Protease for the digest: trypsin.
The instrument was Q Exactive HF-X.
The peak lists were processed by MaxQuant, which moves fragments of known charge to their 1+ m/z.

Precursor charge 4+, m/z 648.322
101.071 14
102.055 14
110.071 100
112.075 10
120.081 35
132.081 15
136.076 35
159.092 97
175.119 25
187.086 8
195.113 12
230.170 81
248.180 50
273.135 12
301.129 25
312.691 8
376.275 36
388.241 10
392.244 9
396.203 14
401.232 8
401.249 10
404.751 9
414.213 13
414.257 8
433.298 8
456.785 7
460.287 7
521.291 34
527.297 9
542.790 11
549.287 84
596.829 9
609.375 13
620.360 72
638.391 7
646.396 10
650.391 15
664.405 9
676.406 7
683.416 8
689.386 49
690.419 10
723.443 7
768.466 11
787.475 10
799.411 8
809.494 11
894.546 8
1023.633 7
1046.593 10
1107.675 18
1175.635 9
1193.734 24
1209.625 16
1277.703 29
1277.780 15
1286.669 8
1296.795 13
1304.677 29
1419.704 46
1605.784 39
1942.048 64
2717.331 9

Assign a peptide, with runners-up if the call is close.
HYLLSQGWWDEEQEK(tmt)AWR, 0.99

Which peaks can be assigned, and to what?
101.07 = Imm-Q, 102.06 = Imm-E, 110.07 = Imm-H, 136.08 = Imm-Y, 159.09 = Imm-W, 175.12 = y1, 230.17 = whole tag, 273.14 = a2, 301.13 = b2, 396.20 = b3-18, 414.21 = b3, 527.30 = b4, 799.41 = b7, 1046.59 = y6, 1175.64 = y7, 1286.67 = y8-18, 1304.68 = y8, 1419.70 = y9, 1605.78 = y10